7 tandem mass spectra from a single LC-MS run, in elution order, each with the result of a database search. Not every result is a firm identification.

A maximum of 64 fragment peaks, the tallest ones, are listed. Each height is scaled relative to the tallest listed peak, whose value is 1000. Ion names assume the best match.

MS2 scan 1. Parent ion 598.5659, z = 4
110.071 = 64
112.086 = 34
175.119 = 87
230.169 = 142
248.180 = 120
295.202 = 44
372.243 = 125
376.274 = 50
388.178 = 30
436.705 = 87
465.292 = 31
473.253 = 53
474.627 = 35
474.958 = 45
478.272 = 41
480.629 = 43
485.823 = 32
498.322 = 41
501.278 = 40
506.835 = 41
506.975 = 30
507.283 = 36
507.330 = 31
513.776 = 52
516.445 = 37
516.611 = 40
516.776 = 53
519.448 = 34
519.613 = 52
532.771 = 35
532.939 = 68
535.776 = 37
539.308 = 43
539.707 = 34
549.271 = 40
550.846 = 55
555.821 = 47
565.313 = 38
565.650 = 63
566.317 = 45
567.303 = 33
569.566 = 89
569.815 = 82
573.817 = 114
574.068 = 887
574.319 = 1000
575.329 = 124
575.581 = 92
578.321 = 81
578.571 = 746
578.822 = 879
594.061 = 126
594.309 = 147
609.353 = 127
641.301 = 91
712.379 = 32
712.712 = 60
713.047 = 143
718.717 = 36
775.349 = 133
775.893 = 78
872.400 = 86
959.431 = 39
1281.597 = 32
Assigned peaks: 175.119 (y1+ +R), 775.349 (y6+), 388.178 (y6++), 872.400 (y7+ +P), 436.705 (y7++), 959.431 (y8+ +S), 1281.597 (y11+ +PPQ), 641.301 (y11++), 775.893 (y13++ +IR), 555.821 (b5++), 478.272 (b8+++ +PPQ), 507.283 (b9+++ +S), 372.243 (b3-H3PO4++), 506.835 (b5-H3PO4++), 574.068 (precursor-H3PO4++++), 594.061 (precursor-H2O++++), 594.309 (precursor-NH3++++), 112.086 (immonium R-NH3), 230.169 (tag ion), 574.319 (precursor-H3PO4++++ isotope)
Sequences that fit:
* [+229.1629]-SK[+229.1629]S[+79.9663]IRPPQSPPQNC[+57.0215]TR, 55%
* [+229.1629]-S[+79.9663]K[+229.1629]SIRPPQSPPQNC[+57.0215]TR, 30%
Too few site-determining ions to place the modification firmly.

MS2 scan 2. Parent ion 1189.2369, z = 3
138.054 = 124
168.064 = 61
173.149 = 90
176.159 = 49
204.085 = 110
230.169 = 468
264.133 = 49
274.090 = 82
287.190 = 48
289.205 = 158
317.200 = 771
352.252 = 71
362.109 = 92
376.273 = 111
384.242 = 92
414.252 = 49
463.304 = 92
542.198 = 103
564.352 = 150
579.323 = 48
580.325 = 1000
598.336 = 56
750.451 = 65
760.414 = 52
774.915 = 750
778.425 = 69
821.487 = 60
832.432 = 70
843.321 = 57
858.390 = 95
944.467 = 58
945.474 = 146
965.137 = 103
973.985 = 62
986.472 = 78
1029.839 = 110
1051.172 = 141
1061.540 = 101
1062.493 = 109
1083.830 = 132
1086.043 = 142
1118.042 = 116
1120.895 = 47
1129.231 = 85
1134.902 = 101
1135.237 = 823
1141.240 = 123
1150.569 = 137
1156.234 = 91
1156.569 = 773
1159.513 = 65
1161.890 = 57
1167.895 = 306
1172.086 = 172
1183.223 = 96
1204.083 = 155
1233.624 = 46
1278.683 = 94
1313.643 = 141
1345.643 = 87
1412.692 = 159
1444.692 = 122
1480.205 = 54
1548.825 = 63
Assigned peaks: 376.273 (y1+ +K[+229.1629]), 463.304 (y2+ +S), 564.352 (y3+ +T), 750.451 (y5+ +SV), 821.487 (y6+ +A), 1278.683 (y10+), 1548.825 (y12+ +NR), 774.915 (y12++), 832.432 (y13++ +D), 945.474 (y15++ +PE), 1118.042 (y18++ +PTM[+15.9949]), 1204.083 (y20++ +TA), 1345.643 (y23++ +PAD), 1444.692 (y25++ +PT), 1083.830 (y28+++ +PPS[+79.9663]), 317.200 (b1+ +[+229.1629]-S), 414.252 (b2+ +P), 1159.513 (b9+), 1086.043 (y18-CH4SO++), 1172.086 (y20-CH4SO++), 1313.643 (y23-CH4SO++), 1412.692 (y25-CH4SO++), 580.325 (b4-H3PO4+), 778.425 (b6-H3PO4+), 858.390 (b6-H2O+), 1061.540 (b9-H3PO4+), 1233.624 (b11-H3PO4+), 289.205 (a1+), 1156.569 (precursor-H3PO4+++), 1167.895 (precursor-CH4SO+++), 1183.223 (precursor-H2O+++), 362.109 (int PPS[+79.9663]), 230.169 (tag ion)
Sequences that fit:
* [+229.1629]-SPPS[+79.9663]PTPADTAPTM[+15.9949]PEDNRPSSWASVTSK[+229.1629], 80%
* [+229.1629]-SPPSPT[+79.9663]PADTAPTM[+15.9949]PEDNRPSSWASVTSK[+229.1629], 20%
Too few site-determining ions to place the modification firmly.

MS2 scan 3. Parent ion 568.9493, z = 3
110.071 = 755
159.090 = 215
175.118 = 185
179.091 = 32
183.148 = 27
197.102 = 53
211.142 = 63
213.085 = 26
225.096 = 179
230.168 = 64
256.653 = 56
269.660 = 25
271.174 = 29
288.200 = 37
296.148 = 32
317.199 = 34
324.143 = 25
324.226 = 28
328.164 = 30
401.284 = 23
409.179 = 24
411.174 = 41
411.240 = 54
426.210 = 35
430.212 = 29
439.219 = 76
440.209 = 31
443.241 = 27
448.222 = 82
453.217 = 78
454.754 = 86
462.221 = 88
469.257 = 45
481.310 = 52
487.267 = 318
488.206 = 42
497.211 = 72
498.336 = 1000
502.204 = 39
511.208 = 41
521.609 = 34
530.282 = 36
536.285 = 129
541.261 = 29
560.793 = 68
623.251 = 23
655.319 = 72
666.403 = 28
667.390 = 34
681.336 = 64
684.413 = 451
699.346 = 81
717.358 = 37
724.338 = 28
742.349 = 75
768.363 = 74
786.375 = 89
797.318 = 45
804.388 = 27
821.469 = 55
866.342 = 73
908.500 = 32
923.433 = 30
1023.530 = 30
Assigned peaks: 175.118 (y1+ +R), 288.200 (y2+ +L), 401.284 (y3+ +L), 498.336 (y4+ +P), 684.413 (y5+ +W), 821.469 (y6+ +H), 411.240 (y6++), 908.500 (y7+ +S), 454.754 (y7++), 1023.530 (y8+ +D), 560.793 (y9++ +P), 317.199 (b1+ +[+229.1629]-S), 797.318 (b5+), 511.208 (b7++ +SH), 271.174 (y2-NH3+), 481.310 (y4-NH3+), 667.390 (y5-NH3+), 487.267 (b3-H3PO4+), 699.346 (b5-H3PO4+), 786.375 (b6-H3PO4+), 866.342 (b6-H2O+), 923.433 (b7-H3PO4+), 462.221 (b7-H3PO4++), 502.204 (b7-H2O++), 536.285 (precursor-H3PO4+++), 183.148 (int PL-CO), 197.102 (int SH-CO), 211.142 (int PL), 213.085 (int PD), 225.096 (int SH), 296.148 (int HW-CO), 324.143 (int HW), 324.226 (int PLL), 411.174 (int SHW), 623.251 (int PDSHW), 110.071 (immonium H), 159.090 (immonium W), 230.168 (tag ion)
Sequences that fit:
* [+229.1629]-STS[+79.9663]PDSHWPLLR, 80%
* [+229.1629]-ST[+79.9663]SPDSHWPLLR, 15%
Too few site-determining ions to place the modification firmly.

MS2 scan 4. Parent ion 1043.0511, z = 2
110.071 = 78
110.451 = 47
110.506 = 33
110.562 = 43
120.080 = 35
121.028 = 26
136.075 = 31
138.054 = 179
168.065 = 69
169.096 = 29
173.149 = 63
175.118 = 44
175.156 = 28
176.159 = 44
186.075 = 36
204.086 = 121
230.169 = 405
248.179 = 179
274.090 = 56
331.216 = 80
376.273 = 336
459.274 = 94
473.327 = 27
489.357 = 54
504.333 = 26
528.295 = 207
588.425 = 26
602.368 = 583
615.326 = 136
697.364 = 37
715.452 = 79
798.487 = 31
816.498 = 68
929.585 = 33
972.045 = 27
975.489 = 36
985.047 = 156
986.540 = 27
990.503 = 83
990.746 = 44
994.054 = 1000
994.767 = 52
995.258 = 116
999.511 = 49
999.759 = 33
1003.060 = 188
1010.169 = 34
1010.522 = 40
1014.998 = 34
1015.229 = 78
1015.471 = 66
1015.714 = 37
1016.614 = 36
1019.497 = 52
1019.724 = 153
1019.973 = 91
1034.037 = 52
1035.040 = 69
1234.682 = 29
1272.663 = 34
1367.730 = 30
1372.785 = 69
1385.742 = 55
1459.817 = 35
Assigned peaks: 376.273 (y1+ +K[+229.1629]), 602.368 (y3+ +PE), 715.452 (y4+ +L), 816.498 (y5+ +T), 929.585 (y6+ +L), 1016.614 (y7+ +S), 1372.785 (y11+), 1459.817 (y12+ +S), 331.216 (b1+ +[+229.1629]-T), 459.274 (b2+ +Q), 798.487 (y5-H2O+), 528.295 (b3-H3PO4+), 615.326 (b4-H3PO4+), 1272.663 (b11-H3PO4+), 1385.742 (b12-H3PO4+), 994.054 (precursor-H3PO4++), 1034.037 (precursor-H2O++), 169.096 (int PA), 230.169 (tag ion)
Sequences that fit:
* [+229.1629]-TQS[+79.9663]SPASTSLTLPEK[+229.1629], 90%
* [+229.1629]-TQSS[+79.9663]PASTSLTLPEK[+229.1629], 10%
Too few site-determining ions to place the modification firmly.

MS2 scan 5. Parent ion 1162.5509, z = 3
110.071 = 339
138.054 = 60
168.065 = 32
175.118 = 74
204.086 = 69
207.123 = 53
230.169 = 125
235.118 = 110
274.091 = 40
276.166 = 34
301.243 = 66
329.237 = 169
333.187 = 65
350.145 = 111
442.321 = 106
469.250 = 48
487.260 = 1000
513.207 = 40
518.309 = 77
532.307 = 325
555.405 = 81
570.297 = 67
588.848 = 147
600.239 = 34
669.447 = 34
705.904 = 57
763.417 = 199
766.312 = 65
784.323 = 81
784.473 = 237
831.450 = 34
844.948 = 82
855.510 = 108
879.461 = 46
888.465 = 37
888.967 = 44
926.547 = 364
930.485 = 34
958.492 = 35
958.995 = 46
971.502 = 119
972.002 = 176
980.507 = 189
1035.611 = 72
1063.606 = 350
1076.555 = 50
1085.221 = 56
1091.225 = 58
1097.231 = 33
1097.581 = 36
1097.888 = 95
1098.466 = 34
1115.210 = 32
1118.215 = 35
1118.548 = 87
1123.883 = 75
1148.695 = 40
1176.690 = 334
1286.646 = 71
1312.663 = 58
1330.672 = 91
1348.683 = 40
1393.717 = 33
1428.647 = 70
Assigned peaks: 175.118 (y1+ +R), 276.166 (y2+ +T), 333.187 (y3+ +G), 487.260 (y5+ +PG), 1428.647 (y14+), 329.237 (b1+ +[+229.1629]-V), 442.321 (b2+ +I), 555.405 (b3+ +L), 669.447 (b4+ +N), 784.473 (b5+ +D), 855.510 (b6+ +A), 926.547 (b7+ +A), 1063.606 (b8+ +H), 532.307 (b8++), 1176.690 (b9+ +L), 588.848 (b9++), 705.904 (b11++ +PH), 763.417 (b12++ +D), 844.948 (b13++ +Y), 888.465 (b14++ +S), 469.250 (y5-H2O+), 570.297 (y6-H3PO4+), 1330.672 (y14-H3PO4+), 879.461 (b14-H2O++), 980.507 (b16-H3PO4++), 301.243 (a1+), 1035.611 (a8+), 1148.695 (a9+), 207.123 (int PH-CO), 235.118 (int PH), 350.145 (int PHD), 513.207 (int PHDY), 600.239 (int PHDYS), 110.071 (immonium H), 230.169 (tag ion), 888.967 (b14++ isotope)
Sequences that fit:
* [+229.1629]-VILNDAAHLPHDYSTT[+79.9663]PGGTLFSTT[+79.9663]PGGTR, 75%
* [+229.1629]-VILNDAAHLPHDYS[+79.9663]TTPGGTLFSTT[+79.9663]PGGTR, 15%
Too few site-determining ions to place the modification firmly.

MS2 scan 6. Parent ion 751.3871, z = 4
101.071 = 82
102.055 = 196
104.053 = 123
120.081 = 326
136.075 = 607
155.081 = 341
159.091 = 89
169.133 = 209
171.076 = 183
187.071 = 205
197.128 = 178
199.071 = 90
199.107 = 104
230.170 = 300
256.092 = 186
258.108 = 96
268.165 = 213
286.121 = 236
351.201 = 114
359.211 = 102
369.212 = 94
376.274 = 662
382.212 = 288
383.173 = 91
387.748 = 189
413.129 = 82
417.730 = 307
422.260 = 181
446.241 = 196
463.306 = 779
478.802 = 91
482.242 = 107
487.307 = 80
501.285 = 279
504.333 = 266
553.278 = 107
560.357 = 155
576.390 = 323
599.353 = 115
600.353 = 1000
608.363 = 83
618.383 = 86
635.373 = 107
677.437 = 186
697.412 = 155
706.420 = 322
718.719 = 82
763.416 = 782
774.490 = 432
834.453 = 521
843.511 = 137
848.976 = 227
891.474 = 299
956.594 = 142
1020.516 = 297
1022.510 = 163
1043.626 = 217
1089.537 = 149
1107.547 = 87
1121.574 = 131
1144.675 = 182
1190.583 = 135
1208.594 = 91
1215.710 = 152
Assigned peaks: 376.274 (y1+ +K[+229.1629]), 463.306 (y2+ +S), 576.390 (y3+ +L), 677.437 (y4+ +T), 774.490 (y5+ +P), 387.748 (y5++), 359.211 (b1+ +[+229.1629]-E), 501.285 (b3+ +AA), 600.353 (b4+ +V), 763.416 (b5+ +Y), 834.453 (b6+ +A), 891.474 (b7+ +G), 1020.516 (b8+ +E), 1107.547 (b9+ +S), 1208.594 (b10+ +T), 843.511 (y6-H3PO4+), 422.260 (y6-H3PO4++), 956.594 (y7-H3PO4+), 478.802 (y7-H3PO4++), 1043.626 (y8-H3PO4+), 1144.675 (y9-H3PO4+), 1215.710 (y10-H3PO4+), 608.363 (y10-H3PO4++), 706.420 (y12-H3PO4++), 848.976 (y15-H3PO4++), 1089.537 (b9-H2O+), 1190.583 (b10-H2O+), 155.081 (int PG), 169.133 (int PV-CO), 187.071 (int GE), 197.128 (int PV), 199.107 (int TP), 258.108 (int AGE), 268.165 (int PVA), 286.121 (int PGM), 369.212 (int PVAT), 383.173 (int PGMP), 482.242 (int PGMPV), 553.278 (int PGMPVA), 102.055 (immonium E), 104.053 (immonium M), 136.075 (immonium Y), 230.170 (tag ion)
Sequences that fit:
* [+229.1629]-EAAVYAGESTPGMPVATSIS[+79.9663]PTLSK[+229.1629], 99%

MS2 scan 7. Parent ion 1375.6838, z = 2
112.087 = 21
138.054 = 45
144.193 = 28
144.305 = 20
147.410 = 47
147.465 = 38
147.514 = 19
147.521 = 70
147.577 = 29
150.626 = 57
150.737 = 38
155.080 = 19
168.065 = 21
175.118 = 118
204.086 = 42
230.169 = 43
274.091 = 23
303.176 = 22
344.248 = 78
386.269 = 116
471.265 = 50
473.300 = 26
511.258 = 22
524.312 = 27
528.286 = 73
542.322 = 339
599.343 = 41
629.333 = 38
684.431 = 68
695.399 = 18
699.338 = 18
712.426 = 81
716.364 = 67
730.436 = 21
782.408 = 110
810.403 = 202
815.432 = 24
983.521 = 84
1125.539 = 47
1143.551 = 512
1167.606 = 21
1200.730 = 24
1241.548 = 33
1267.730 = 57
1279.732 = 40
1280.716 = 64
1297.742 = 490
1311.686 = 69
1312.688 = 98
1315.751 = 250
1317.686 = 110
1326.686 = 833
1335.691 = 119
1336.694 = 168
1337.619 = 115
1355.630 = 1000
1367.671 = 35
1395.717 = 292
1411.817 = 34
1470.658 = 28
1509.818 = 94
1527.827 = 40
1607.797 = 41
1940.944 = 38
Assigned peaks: 175.118 (y1+ +R), 303.176 (y2+ +Q), 471.265 (y4+ +PA), 528.286 (y5+ +G), 629.333 (y6+ +T), 716.364 (y7+ +S), 815.432 (y8+ +V), 983.521 (y10+ +PA), 1143.551 (y11+ +C[+57.0215]), 1355.630 (y13+ +PD), 1470.658 (y14+ +D), 1940.944 (y18+), 386.269 (b1+ +[+229.1629]-R), 473.300 (b2+ +S), 810.403 (b5+ +S[+79.9663]GL), 1167.606 (b8+ +PFL), 1395.717 (b10+ +LD), 1607.797 (b12+ +PD), 511.258 (y5-NH3+), 699.338 (y7-NH3+), 1125.539 (y11-H2O+), 1241.548 (y12-NH3+), 1337.619 (y13-H2O+), 542.322 (b3-H3PO4+), 599.343 (b4-H3PO4+), 712.426 (b5-H3PO4+), 1297.742 (b10-H3PO4+), 1509.818 (b12-H3PO4+), 782.408 (a5+), 1326.686 (precursor-H3PO4++), 155.080 (int GP), 112.087 (immonium R-NH3), 230.169 (tag ion)
Sequences that fit:
* [+229.1629]-RSS[+79.9663]GLPFLLDPDC[+57.0215]PAVSTGPAQR, 90%
* [+229.1629]-RS[+79.9663]SGLPFLLDPDC[+57.0215]PAVSTGPAQR, 5%
Too few site-determining ions to place the modification firmly.

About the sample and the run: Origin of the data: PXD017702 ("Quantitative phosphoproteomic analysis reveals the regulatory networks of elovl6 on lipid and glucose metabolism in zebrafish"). The biological source of the sample is Danio rerio. Sample conditions: material: liver; extract: IMAC phosphopeptide enrichment; tmt mix: wild type and elovl6 knockout livers. The proteins had been digested by trypsin. How were the spectra acquired? On Q Exactive Plus, using HCD.